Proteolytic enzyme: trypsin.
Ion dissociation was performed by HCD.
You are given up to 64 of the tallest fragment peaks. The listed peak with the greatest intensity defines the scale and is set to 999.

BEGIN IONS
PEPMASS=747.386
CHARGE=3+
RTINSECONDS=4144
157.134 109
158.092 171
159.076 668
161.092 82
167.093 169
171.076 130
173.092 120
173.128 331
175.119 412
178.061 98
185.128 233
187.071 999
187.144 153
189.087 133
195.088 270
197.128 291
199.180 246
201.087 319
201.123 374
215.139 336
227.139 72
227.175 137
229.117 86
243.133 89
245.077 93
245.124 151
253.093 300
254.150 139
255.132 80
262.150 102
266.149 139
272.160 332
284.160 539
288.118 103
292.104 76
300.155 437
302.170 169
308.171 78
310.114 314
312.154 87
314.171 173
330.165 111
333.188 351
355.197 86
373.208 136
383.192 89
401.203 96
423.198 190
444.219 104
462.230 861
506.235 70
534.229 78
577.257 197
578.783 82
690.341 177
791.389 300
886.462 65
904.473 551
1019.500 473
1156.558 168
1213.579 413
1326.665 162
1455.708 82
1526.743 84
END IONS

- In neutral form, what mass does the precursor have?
  Multiplying (m/z − 1.00728) by 3 gives a neutral mass of 2239.136 Da.

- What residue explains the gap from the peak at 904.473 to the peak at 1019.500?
  It works out to 115.027, which fits aspartate (D) (residue mass 115.027).

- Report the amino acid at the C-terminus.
  Arginine, i.e. R.

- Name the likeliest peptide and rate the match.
  GEILTSLAELGHDLTLDEASR (prob. 98%)

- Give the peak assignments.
  175.119 (y1), 262.150 (y2), 333.188 (y3), 462.230 (y4), 577.257 (y5), 690.341 (y6), 791.389 (y7), 904.473 (y8), 1019.500 (y9), 1156.558 (y10), 578.783 (y10++), 1213.579 (y11), 1326.665 (y12), 1455.708 (y13), 1526.743 (y14), 187.071 (b2), 300.155 (b3), 158.092 (y1-NH3), 245.124 (y2-NH3), 444.219 (y4-H2O), 886.462 (y8-H2O), 159.076 (a2), 272.160 (a3), 157.134 (internal-LA-CO), 161.092 (internal-TS-CO), 167.093 (internal-GH-CO), 171.076 (internal-TS-H2O), 173.092 (internal-AE-CO), 173.128 (internal-SL-CO), 185.128 (internal-LA), 187.144 (internal-LT-CO), 189.087 (internal-TS), 195.088 (internal-GH), 197.128 (internal-LT-H2O), 199.180 (internal-IL-CO), 201.087 (internal-AE), 201.123 (internal-SL), 215.139 (internal-LT), 227.175 (internal-IL), 229.117 (internal-DL), 243.133 (internal-EI), 245.077 (internal-DE), 253.093 (internal-HD), 284.160 (internal-LTS-H2O), 288.118 (internal-EAS), 302.170 (internal-LTS), 308.171 (internal-LGH), 310.114 (internal-GHD), 312.154 (internal-DLT-H2O), 314.171 (internal-LAE), 330.165 (internal-DLT), 373.208 (internal-TSLA), 401.203 (internal-SLAE), 423.198 (internal-LGHD)

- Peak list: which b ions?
  b2 and b3.